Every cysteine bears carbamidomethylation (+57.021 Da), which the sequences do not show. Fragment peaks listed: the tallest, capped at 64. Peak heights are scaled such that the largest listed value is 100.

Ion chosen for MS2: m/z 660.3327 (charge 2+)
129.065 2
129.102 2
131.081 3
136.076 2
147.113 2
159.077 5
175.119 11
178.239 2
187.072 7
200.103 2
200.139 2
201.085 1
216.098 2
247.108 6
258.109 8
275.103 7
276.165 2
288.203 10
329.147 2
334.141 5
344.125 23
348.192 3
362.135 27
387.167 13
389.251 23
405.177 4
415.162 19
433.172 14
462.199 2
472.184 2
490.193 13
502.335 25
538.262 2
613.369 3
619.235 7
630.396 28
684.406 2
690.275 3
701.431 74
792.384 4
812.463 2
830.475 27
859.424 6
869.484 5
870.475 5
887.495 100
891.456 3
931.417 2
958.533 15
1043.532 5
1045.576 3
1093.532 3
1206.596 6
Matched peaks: int(AG) at 129.065 | int(SA-CO) at 131.081 | imm Y at 136.076 | int(SA) at 159.077 | y1+ at 175.119 | int(GE) at 187.072 | int(AQ) at 200.103 | int(EA) at 201.085 | int(SAG) at 216.098 | a2+ at 247.108 | int(AGE) at 258.109 | b2+ at 275.103 | y2+ at 288.203 | int(EAQ) at 329.147 | a3+ at 334.141 | b3-H2O+ at 344.125 | b3+ at 362.135 | y3+ at 389.251 | a4+ at 405.177 | b4-H2O+ at 415.162 | b4+ at 433.172 | a5+ at 462.199 | b5-H2O+ at 472.184 | b5+ at 490.193 | y4+ at 502.335 | y5-NH3+ at 613.369 | b6+ at 619.235 | y5+ at 630.396 | y6-NH3+ at 684.406 | b7+ at 690.275 | y6+ at 701.431 | y7-H2O+ at 812.463 | y7+ at 830.475 | y8-H2O+ at 869.484 | y8-NH3+ at 870.475 | y8+ at 887.495 | b9+ at 931.417 | y9+ at 958.533
Likeliest peptide: (-17.03)-QYSAGEAQLTLR
Confidence in the match: near certain
Modifications: cyclisation to pyroglutamate on the N-terminus; Elemental formula: C57H90N16O20; Error: -0.7 ppm; Intensity explained: 90%; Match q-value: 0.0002; From protein: Bifunctional purine biosynthesis protein ATIC (LOC113500912, A0A7E5WBW0); Protein's organism: Trichoplusia ni; Stretches of unproven order: Q1-Y2

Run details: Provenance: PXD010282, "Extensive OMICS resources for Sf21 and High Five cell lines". The study's record names Spodoptera frugiperda and Trichoplusia ni. Recorded for this sample: strain: High Five; material: cells; extract: tryptic peptides, high pH reversed-phase prefractionated; method: MaxQuant Andromeda peak list, HCD FTMS. The digesting enzyme was trypsin. Peaks come from MaxQuant's processed lists, in which most multiply charged fragments are given as 1+.